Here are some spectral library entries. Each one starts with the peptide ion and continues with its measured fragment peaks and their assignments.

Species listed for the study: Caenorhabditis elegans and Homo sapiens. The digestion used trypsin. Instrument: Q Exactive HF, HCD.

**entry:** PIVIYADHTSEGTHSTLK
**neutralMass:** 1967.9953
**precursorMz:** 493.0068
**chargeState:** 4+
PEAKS
136.076 ... 0.70 (Imm-Y); 141.102 ... 0.11;
143.118 ... 0.20; 147.113 ... 0.69 (y1);
157.061 ... 0.31; 159.077 ... 0.11;
167.045 ... 0.13; 167.081 ... 0.12;
171.113 ... 0.28; 173.092 ... 0.10;
173.129 ... 0.33; 174.087 ... 0.10;
175.120 ... 0.37; 183.150 ... 1.00 (a2);
185.056 ... 0.29; 185.165 ... 0.64;
187.108 ... 0.16; 201.123 ... 0.22;
202.083 ... 0.31; 211.144 ... 0.45 (b2);
212.104 ... 0.40; 213.086 ... 0.10;
213.160 ... 0.23; 233.128 ... 0.14;
246.181 ... 0.15; 249.124 ... 0.13;
249.160 ... 0.18; 253.093 ... 0.10;
254.151 ... 0.10; 260.197 ... 0.22 (y2);
261.122 ... 0.17; 270.155 ... 0.22;
272.164 ... 0.12; 277.154 ... 0.11;
304.160 ... 0.10; 310.213 ... 0.19 (b3);
392.229 ... 0.44; 410.226 ... 0.11;
424.185 ... 0.21; 425.189 ... 0.31;
432.220 ... 0.11; 448.277 ... 0.10 (y4);
484.259 ... 0.12; 486.569 ... 0.10;
523.332 ... 0.10; 537.270 ... 0.12;
538.272 ... 0.15; 546.292 ... 0.20;
661.314 ... 0.26; 670.319 ... 0.10;
671.324 ... 0.12; 686.397 ... 0.19;
692.326 ... 0.10 (y13(2+)); 696.364 ... 0.10;
743.407 ... 0.10 (y7); 764.849 ... 0.15 (y14-18(2+));
773.863 ... 0.19 (y14(2+)); 774.394 ... 0.40;
782.434 ... 0.12; 783.448 ... 0.48;
784.420 ... 0.20; 888.445 ... 0.49;
959.475 ... 0.15 (y9); 1060.517 ... 0.11 (y10)
END
Match confidence: very strong

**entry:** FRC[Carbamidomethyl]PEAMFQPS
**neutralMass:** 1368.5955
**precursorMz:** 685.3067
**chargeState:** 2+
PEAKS
101.071 ... 0.14 (Imm-Q); 102.055 ... 0.07 (Imm-E);
104.053 ... 0.13 (Imm-M); 106.050 ... 0.05 (y1);
107.086 ... 0.04; 110.072 ... 0.15;
120.081 ... 0.60 (Imm-F); 129.055 ... 0.04;
129.066 ... 0.04; 129.102 ... 0.13;
130.087 ... 0.06; 135.080 ... 0.12;
136.076 ... 0.29; 143.118 ... 0.04;
147.113 ... 0.13; 165.076 ... 0.04;
165.102 ... 0.09; 171.113 ... 0.04;
173.092 ... 0.04 (int EA-28); 173.128 ... 0.06;
175.119 ... 0.20; 183.113 ... 0.04;
183.149 ... 0.05; 185.092 ... 0.04 (y2-18);
185.165 ... 0.20; 186.087 ... 0.03;
187.107 ... 0.05; 189.087 ... 0.04;
197.129 ... 0.04; 201.087 ... 0.04 (int EA);
201.123 ... 0.10; 203.103 ... 1.00 (y2);
209.092 ... 0.06; 213.161 ... 0.09;
215.103 ... 0.04; 217.081 ... 0.07;
229.119 ... 0.04; 251.103 ... 0.05;
258.147 ... 0.04; 274.188 ... 0.04;
276.135 ... 0.10 (int FQ); 278.114 ... 0.04;
283.143 ... 0.04; 287.149 ... 0.05 (b2-17);
298.139 ... 0.06 (int PEA); 304.176 ... 0.04 (b2);
313.152 ... 0.06 (y3-18); 314.134 ... 0.03 (y3-17);
338.182 ... 0.05; 358.122 ... 0.04;
381.175 ... 0.05 (b6(2+)); 387.271 ... 0.04;
690.302 ... 0.06 (b5); 740.321 ... 0.03;
744.398 ... 0.04; 761.342 ... 0.13 (b6);
845.445 ... 0.05; 864.390 ... 0.08 (a7);
892.382 ... 0.21 (b7); 1011.452 ... 0.14 (a8);
1039.449 ... 0.09 (b8); 1056.475 ... 0.07;
1139.513 ... 0.27 (a9); 1167.512 ... 0.23 (b9)
END
Match confidence: very strong

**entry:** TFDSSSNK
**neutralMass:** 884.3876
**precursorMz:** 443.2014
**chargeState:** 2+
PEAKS
70.066 ... 0.04; 72.081 ... 0.04;
74.061 ... 0.14 (a1); 84.045 ... 0.08;
84.081 ... 0.09 (Imm-K-17); 86.097 ... 0.03;
87.056 ... 0.10 (Imm-N); 101.071 ... 0.08;
102.055 ... 0.15; 110.072 ... 0.07;
112.087 ... 0.03; 120.081 ... 0.19 (Imm-F);
129.066 ... 0.03; 129.103 ... 0.21 (y1-18);
130.086 ... 0.04 (y1-17); 131.082 ... 1.00;
133.043 ... 0.03; 136.075 ... 0.03;
145.097 ... 0.04; 147.113 ... 0.10 (y1);
152.070 ... 0.03; 155.081 ... 0.04;
158.093 ... 0.04; 159.077 ... 0.40;
173.092 ... 0.14; 175.119 ... 0.17;
176.107 ... 0.04; 177.103 ... 0.05;
197.091 ... 0.04; 199.071 ... 0.02;
201.087 ... 0.10; 203.066 ... 0.03;
210.042 ... 0.03; 221.129 ... 0.80 (a2);
226.118 ... 0.05; 241.596 ... 0.02;
243.096 ... 0.10; 243.136 ... 0.03;
249.123 ... 0.06 (b2); 258.155 ... 0.02;
261.155 ... 0.07 (y2); 272.087 ... 0.04;
322.154 ... 0.03; 322.625 ... 0.03;
348.187 ... 0.04 (y3); 354.124 ... 0.04;
359.119 ... 0.04; 385.283 ... 0.02;
418.186 ... 0.12; 435.216 ... 0.04 (y4);
482.184 ... 0.05; 522.251 ... 0.13 (y5);
533.214 ... 0.12; 534.209 ... 0.05;
597.212 ... 0.07; 598.202 ... 0.03;
619.267 ... 0.04 (y6-18); 637.279 ... 0.23 (y6);
644.244 ... 0.04; 662.257 ... 0.21;
708.240 ... 0.02; 726.256 ... 0.08;
727.249 ... 0.04; 784.346 ... 0.05 (y7)
END
Match confidence: very strong

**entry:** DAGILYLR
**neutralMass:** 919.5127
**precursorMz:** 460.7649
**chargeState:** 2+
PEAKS
70.066 ... 0.53; 72.081 ... 0.17;
74.061 ... 0.06; 84.045 ... 0.08;
84.081 ... 0.21; 86.097 ... 1.00 (Imm-L/I);
88.040 ... 0.06 (a1); 101.071 ... 0.04;
102.056 ... 0.08; 110.072 ... 0.11;
112.087 ... 0.03 (Imm-R-17); 115.087 ... 0.04;
120.081 ... 0.26; 129.103 ... 0.27;
130.087 ... 0.20; 133.043 ... 0.03;
136.076 ... 0.14 (Imm-Y); 141.066 ... 0.06;
141.102 ... 0.08; 143.118 ... 0.19 (int GI-28);
144.102 ... 0.04; 147.113 ... 0.30;
155.082 ... 0.03; 158.092 ... 0.05 (y1-17);
159.077 ... 0.44 (a2); 169.097 ... 0.13;
171.113 ... 0.06 (int GI); 173.129 ... 0.04;
175.119 ... 0.27 (y1); 183.150 ... 0.04;
187.072 ... 0.28 (b2); 187.144 ... 0.06;
197.129 ... 0.04; 199.181 ... 0.05;
201.124 ... 0.06; 211.145 ... 0.03;
215.139 ... 0.06; 231.114 ... 0.03;
233.129 ... 0.06; 244.093 ... 0.32 (b3);
249.160 ... 0.05; 250.111 ... 0.03;
260.197 ... 0.08; 271.178 ... 0.06 (y2-17);
277.151 ... 0.06; 282.182 ... 0.11;
284.198 ... 0.03 (int GIL); 288.202 ... 0.05 (y2);
294.181 ... 0.03; 329.182 ... 0.05;
404.198 ... 0.04; 411.696 ... 0.05;
416.262 ... 0.09; 429.248 ... 0.03;
434.241 ... 0.04 (y3-17); 451.267 ... 0.14 (y3);
516.245 ... 0.05; 559.295 ... 0.04;
562.264 ... 0.08; 564.352 ... 0.41 (y4);
677.437 ... 0.05 (y5); 725.322 ... 0.05;
734.457 ... 0.26 (y6); 822.380 ... 0.06
END
Match confidence: very strong

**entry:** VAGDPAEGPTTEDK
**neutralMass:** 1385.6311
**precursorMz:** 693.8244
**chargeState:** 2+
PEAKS
101.072 ... 0.12; 102.055 ... 0.17 (Imm-E);
110.072 ... 0.72; 115.087 ... 0.10;
128.082 ... 0.13; 129.102 ... 0.45 (y1-18);
130.086 ... 0.27 (y1-17); 136.076 ... 0.18;
141.102 ... 0.13; 143.082 ... 0.18;
143.118 ... 0.47 (a2); 147.113 ... 0.54 (y1);
166.061 ... 0.83; 169.097 ... 0.24;
171.113 ... 0.67 (b2); 173.093 ... 0.13;
175.120 ... 0.15; 178.134 ... 0.10;
185.092 ... 0.29; 201.123 ... 0.16;
214.119 ... 0.10; 223.155 ... 0.32;
226.119 ... 0.19; 228.134 ... 0.16 (b3);
234.123 ... 0.39; 244.094 ... 0.23 (int AGD);
251.150 ... 1.00; 258.146 ... 0.13;
272.124 ... 0.19; 273.135 ... 0.16;
298.141 ... 0.13 (int PAE); 301.128 ... 0.17;
331.198 ... 0.29; 343.161 ... 0.27 (b4);
373.174 ... 0.10 (y3-18); 390.198 ... 0.11;
414.213 ... 0.24; 418.232 ... 0.19;
442.198 ... 0.10; 479.746 ... 0.24;
492.722 ... 0.15; 522.746 ... 0.44 (y10(2+));
589.285 ... 0.14; 603.272 ... 0.12;
636.757 ... 0.31; 674.315 ... 0.14;
675.351 ... 0.29; 676.319 ... 0.16;
680.248 ... 0.10; 690.334 ... 0.15 (y6);
733.375 ... 0.17; 747.350 ... 0.38 (y7);
818.366 ... 0.11; 876.396 ... 0.21 (y8);
919.422 ... 0.12; 947.435 ... 0.16 (y9);
958.485 ... 0.35; 971.380 ... 0.10;
972.388 ... 0.17; 1002.459 ... 0.10;
1044.486 ... 0.56 (y10); 1093.511 ... 0.11;
1134.453 ... 0.11; 1135.444 ... 0.42
END
Match confidence: very strong